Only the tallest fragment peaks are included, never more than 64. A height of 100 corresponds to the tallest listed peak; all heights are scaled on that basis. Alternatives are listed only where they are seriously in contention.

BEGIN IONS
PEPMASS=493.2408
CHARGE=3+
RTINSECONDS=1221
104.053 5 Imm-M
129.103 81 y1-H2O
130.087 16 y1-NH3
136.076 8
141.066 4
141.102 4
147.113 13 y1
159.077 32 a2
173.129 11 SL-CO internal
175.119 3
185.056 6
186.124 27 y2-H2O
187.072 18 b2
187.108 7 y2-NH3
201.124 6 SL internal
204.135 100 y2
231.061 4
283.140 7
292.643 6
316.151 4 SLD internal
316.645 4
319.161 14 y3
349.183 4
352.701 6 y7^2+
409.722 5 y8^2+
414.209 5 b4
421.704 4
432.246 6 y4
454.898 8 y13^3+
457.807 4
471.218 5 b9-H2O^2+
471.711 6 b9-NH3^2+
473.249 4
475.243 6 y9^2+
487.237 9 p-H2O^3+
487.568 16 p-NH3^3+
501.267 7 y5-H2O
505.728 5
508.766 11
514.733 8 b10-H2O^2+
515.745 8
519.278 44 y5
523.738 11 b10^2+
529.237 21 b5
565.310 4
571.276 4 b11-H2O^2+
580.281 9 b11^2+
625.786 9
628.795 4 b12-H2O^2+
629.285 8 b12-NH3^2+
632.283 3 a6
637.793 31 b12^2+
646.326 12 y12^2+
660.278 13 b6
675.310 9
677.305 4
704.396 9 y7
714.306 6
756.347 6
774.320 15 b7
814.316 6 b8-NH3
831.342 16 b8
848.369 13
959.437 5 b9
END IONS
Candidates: {"DAARDMNGKSLDGK": "99%"}
PTMs: none
Formula: C58H100N20O23S
Monoisotopic mass: 1476.6991 Da
Precursor mass error: +1.0 ppm
Intensity explained: 82%
Residues whose order the peaks leave open: A3-R4

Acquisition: Sample from Homo sapiens. Sample conditions: strain: K562; material: nuclear fraction; extract: total protein; method: nanoLC-MS/MS Q Exactive Plus, data-dependent. For digestion, trypsin was used. Fragmentation used: HCD.